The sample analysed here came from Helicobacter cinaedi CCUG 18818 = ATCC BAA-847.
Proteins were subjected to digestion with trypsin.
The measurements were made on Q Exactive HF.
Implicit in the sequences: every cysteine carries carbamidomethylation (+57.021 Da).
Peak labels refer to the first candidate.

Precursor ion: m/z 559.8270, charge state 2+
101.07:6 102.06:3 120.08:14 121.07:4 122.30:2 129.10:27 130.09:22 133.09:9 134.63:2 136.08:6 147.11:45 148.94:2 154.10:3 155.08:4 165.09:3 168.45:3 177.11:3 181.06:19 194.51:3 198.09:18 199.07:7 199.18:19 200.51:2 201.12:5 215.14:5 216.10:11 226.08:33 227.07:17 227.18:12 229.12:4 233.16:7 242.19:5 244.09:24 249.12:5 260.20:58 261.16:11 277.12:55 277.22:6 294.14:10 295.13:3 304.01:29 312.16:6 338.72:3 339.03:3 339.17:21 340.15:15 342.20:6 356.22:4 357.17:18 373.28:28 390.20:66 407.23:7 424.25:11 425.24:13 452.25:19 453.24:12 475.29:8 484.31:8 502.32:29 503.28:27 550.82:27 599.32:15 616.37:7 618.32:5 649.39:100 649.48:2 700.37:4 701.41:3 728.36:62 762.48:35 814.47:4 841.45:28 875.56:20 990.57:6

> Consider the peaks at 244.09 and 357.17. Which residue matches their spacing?
The match is leucine or isoleucine (L/I): gap 113.08, residue mass 113.08.

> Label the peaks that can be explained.
147.11 = y1 +K | 260.20 = y2 +L | 373.28 = y3 +I | 502.32 = y4 +E | 649.39 = y5 +F | 762.48 = y6 +I | 875.56 = y7 +L | 244.09 = b2 +QD | 357.17 = b3 +L | 129.10 = y1-18 | 130.09 = y1-17 | 242.19 = y2-18 | 484.31 = y4-18 | 226.08 = b2-18 | 227.07 = b2-17 | 339.17 = b3-18 | 340.15 = b3-17 | 452.25 = b4-18 | 453.24 = b4-17 | 599.32 = b5-18 | 728.36 = b6-18 | 841.45 = b7-18 | 101.07 = a1 | 216.10 = a2 | 550.82 = precursor-18^2 | 199.18 = int(LI-28) | 201.12 = int(DL-28) | 227.18 = int(LI) | 229.12 = int(DL) | 233.16 = int(IF-28) | 249.12 = int(FE-28) | 261.16 = int(IF) | 277.12 = int(FE) | 342.20 = int(DLI) | 356.22 = int(EIL) | 390.20 = int(IFE) | 503.28 = int(LIFE) | 102.06 = immonium E | 120.08 = immonium F

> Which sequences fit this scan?
QDLIFEILK - 99%

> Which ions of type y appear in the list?
y1, y2, y3, y4, y5, y6 and y7.

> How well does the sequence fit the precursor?
m/z (calc) = 559.8264; error = +1.0 ppm.